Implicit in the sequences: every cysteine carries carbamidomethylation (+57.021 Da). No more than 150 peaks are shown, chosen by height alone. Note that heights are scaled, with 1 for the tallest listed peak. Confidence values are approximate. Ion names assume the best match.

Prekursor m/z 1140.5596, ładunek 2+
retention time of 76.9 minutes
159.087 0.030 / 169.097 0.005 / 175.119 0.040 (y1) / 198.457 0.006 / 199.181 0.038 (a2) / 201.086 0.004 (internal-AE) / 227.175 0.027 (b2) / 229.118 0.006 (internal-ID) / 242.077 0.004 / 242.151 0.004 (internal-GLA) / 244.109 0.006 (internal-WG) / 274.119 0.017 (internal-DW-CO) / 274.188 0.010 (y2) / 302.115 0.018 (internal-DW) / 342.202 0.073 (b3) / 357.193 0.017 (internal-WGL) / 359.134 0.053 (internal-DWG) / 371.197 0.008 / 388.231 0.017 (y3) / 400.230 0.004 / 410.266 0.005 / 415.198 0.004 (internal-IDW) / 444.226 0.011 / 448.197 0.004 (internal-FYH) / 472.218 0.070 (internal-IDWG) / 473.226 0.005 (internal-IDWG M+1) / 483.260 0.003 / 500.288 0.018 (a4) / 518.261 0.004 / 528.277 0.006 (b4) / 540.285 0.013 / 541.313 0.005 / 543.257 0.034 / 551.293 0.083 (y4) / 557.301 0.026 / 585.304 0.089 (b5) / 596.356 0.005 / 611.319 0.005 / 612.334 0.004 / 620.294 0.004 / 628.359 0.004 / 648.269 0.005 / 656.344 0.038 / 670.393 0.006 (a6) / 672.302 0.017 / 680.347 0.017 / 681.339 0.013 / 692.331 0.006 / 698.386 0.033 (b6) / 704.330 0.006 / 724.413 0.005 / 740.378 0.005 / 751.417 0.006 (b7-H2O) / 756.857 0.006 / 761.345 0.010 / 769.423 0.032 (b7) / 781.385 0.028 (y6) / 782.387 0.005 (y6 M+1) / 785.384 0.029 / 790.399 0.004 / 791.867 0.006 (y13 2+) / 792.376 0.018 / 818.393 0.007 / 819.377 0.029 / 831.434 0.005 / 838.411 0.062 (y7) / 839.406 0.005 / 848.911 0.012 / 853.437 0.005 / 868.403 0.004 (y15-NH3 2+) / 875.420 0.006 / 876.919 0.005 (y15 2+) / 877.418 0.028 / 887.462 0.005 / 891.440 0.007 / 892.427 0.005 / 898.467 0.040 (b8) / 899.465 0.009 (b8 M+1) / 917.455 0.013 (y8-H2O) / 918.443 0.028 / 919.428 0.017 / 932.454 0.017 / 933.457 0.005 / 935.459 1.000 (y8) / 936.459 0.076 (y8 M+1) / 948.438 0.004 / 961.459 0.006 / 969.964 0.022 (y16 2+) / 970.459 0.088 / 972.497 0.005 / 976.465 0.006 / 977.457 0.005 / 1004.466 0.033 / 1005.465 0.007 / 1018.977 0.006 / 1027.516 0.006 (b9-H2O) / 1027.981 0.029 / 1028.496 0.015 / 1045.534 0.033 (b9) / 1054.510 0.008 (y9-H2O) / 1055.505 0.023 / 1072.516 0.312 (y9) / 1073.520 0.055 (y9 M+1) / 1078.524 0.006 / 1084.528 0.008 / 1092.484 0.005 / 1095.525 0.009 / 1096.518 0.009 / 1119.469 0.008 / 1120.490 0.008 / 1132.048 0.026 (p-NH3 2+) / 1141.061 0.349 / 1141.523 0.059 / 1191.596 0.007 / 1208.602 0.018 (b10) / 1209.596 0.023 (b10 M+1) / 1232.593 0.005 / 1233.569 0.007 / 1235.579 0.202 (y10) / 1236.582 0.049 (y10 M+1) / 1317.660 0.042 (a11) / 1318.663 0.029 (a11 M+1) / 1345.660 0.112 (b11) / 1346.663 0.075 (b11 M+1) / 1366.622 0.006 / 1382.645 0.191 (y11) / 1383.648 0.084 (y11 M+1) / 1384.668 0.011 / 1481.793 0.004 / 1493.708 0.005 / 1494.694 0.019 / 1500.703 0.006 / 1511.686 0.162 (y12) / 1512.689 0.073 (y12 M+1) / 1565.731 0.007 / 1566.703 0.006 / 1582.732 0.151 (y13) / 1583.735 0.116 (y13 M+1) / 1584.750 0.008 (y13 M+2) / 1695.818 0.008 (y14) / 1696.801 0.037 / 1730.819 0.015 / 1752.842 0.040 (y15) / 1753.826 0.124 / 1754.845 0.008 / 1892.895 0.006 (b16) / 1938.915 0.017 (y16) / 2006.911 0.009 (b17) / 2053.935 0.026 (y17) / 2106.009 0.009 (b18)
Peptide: LIDWGLAEFYHPGTEYNVR (prob. 0.99)
Modifications: none
Chemical formula: C107H150N26O30
Monoisotopic mass: 2279.1011 Da
Precursor error: +1.5 ppm
Share of listed intensity explained: 72%
Bond coverage: 16 of 18
Taxon: Sordaria macrospora
Neutral mass: 2279.105 Da
Order taken from the database: T14-E15

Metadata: Biological source: Sordaria macrospora. Sample conditions: strain: R19027 (wild type); genotype: wild type; genome: PRJNA391581; material: mycelium; time: 7 days; medium: BMM liquid medium; method: trypsin digestion, pH 8. The proteins were cleaved with trypsin.